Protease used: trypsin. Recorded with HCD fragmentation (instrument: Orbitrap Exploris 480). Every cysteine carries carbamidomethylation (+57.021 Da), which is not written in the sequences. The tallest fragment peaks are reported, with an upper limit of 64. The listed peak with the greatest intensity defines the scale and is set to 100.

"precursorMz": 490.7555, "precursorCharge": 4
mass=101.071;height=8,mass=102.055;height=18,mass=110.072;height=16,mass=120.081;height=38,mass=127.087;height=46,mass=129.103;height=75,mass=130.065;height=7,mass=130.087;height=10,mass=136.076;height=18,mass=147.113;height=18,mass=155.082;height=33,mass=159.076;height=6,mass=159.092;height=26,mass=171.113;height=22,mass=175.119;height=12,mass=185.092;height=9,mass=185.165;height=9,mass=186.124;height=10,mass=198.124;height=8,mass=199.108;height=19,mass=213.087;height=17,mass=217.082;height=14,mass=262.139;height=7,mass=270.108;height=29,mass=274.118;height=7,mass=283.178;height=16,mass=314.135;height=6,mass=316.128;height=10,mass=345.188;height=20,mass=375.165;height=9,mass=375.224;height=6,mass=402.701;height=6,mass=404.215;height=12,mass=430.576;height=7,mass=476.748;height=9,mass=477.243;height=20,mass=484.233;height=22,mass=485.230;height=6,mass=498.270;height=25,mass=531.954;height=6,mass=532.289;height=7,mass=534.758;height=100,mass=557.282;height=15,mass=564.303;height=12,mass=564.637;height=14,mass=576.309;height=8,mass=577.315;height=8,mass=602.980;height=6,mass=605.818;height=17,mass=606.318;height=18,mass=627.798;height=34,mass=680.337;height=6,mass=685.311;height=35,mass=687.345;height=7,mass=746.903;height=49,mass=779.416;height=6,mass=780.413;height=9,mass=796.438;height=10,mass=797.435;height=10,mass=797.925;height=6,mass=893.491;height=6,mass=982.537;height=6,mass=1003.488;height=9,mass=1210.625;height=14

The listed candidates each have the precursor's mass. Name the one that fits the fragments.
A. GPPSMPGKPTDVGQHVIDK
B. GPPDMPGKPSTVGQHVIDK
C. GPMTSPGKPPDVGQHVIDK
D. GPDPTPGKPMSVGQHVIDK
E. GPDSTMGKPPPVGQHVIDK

Result: D, GPDPTPGKPMSVGQHVIDK. Matching b and y ions: 5 for A, 7 for B, 5 for C, 15 for D and 7 for E.

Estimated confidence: 99%
Assignments:
y1+ 147.113
y2+ 262.139
y3+ 375.224
y7+ 796.438
y9+ 982.537
y11+ 1210.625
y11++ 605.818
y11+++ 404.215
y14++ 746.903
y14+++ 498.270
y15++ 797.435
y15+++ 531.954
y16+++ 564.303
b2+ 155.082
b3+ 270.108
y1-H2O+ 129.103
y1-NH3+ 130.087
y7-NH3+ 779.416
a2+ 127.087
PGK internal 283.178
DPT internal 314.135
immonium Q 101.071
immonium H 110.072
y15+++ 13C 532.289
y16+++ 13C 564.637
y11++ 13C 606.318